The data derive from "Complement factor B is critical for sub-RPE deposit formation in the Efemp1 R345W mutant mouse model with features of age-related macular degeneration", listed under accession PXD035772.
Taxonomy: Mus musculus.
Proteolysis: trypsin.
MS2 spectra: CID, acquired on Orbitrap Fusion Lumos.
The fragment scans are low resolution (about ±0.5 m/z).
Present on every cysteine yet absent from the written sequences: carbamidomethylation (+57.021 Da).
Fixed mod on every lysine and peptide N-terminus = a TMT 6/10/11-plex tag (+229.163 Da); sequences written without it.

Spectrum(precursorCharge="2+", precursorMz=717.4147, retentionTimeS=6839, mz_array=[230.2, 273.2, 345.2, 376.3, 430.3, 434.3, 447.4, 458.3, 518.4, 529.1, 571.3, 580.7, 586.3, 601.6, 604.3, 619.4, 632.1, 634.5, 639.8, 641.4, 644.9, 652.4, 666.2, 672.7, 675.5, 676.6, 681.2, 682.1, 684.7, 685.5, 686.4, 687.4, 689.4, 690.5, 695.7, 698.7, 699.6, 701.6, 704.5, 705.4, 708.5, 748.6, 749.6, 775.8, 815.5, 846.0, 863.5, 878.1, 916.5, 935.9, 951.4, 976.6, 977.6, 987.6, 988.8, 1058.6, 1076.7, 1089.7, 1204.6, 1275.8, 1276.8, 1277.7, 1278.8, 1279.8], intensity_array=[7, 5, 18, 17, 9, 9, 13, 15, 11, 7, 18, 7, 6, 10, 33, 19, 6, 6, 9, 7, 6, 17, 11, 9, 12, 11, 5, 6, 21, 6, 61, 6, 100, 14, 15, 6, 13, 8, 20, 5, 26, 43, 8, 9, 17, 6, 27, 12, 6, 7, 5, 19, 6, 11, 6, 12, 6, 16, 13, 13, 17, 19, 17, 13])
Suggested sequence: DILDETAAK [secure, 99%]
Modified residues: only the fixed ones
Calculated monoisotopic mass: 1432.8179 Da
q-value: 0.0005
Precursor neutral mass: 1432.815 Da
Residues whose order the peaks leave open: none
Annotation:
686.4	b4
748.6	y5
863.5	y6
708.5	p-H2O(2+)
976.6	y7
619.4	y4
571.3	b3
345.2	b1
815.5	b5
376.3	y1
1089.7	y8
458.3	b2
447.4	y2
1058.6	b8
987.6	b7
518.4	y3
430.3	a2 or y2-NH3
749.6	y5 M+1
687.4	b4 M+1
977.6	y7 M+1
988.8	b7 M+1
916.5	b6